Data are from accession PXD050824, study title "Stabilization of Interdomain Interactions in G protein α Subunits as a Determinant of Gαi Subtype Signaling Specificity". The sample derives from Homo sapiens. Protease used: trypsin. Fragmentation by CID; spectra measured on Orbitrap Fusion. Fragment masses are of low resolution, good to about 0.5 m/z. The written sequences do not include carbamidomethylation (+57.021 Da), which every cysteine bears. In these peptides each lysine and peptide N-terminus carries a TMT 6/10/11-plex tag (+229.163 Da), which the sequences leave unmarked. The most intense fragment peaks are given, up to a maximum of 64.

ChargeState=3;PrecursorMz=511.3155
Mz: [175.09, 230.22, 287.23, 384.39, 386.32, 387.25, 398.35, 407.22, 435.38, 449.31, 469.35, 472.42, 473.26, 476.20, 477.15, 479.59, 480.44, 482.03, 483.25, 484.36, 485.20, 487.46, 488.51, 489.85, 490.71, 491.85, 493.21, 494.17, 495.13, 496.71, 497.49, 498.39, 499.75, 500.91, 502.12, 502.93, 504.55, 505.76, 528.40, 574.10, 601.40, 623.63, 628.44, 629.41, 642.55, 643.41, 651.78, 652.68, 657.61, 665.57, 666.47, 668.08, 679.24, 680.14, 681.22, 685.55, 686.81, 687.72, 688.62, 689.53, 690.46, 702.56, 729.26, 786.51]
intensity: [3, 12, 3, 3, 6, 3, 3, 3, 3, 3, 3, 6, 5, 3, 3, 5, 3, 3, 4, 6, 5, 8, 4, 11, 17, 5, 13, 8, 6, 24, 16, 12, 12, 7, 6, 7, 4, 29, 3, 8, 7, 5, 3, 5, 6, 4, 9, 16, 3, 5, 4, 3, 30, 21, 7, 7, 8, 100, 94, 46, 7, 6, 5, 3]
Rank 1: GVTNQTGLKR (0.90)
Calculated monoisotopic mass: 1530.9248 Da | Matched intensity: 14% | Backbone bonds with an ion: 5 of 9 | Taxon: Homo sapiens | Neutral mass: 1530.925 Da | Residues the ladder does not order: T3-N4, Q5-T6, G7-K9
Ion assignments: 679.24: b9++, 505.76: prec-H2O+++, 574.10: y8++, 601.40: b4, 386.32: b2, 702.56: y4, 175.09: y1, 287.23: b1